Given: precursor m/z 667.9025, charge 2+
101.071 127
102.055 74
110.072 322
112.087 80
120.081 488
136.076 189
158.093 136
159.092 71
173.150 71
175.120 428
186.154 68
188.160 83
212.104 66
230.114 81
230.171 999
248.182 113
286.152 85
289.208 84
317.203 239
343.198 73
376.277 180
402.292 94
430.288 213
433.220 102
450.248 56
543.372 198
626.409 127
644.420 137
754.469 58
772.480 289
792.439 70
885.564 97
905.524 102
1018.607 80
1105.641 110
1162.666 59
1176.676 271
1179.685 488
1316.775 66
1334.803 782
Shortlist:
1) [TMT6plex]-SILTQIFGAR 99%
Mods: a TMT 6/10/11-plex tag on the N-terminus | Calculated monoisotopic mass: 1333.7921 Da | Intensity explained: 71% | Backbone bonds with an ion: 7 of 9 | Measured neutral mass: 1333.790 Da | Stretches of unproven order: F7-A9
Identified fragments: 175.12 y(1), 450.25 y(4), 792.44 y(7), 905.52 y(8), 1018.61 y(9), 317.20 b(1), 430.29 b(2), 543.37 b(3), 644.42 b(4), 772.48 b(5), 885.56 b(6), 158.09 y(1)-NH3, 286.15 y(3)-NH3, 433.22 y(4)-NH3, 626.41 b(4)-H2O, 754.47 b(5)-H2O, 289.21 a(1), 402.29 a(2), 1334.80 p, 212.10 int TQ-H2O, 230.11 int TQ, 343.20 int LTQ, 101.07 Q immonium, 112.09 R-NH3 immonium, 120.08 F immonium, 230.17 intact tag

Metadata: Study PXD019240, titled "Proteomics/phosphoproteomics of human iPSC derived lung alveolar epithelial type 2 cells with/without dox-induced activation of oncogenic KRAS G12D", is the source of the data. Sampled organism(s): Homo sapiens. The digest was prepared with trypsin. Instrument | Q Exactive HF-X. Multiply charged fragments may be listed at their singly charged m/z, since the data were charge-deconvoluted.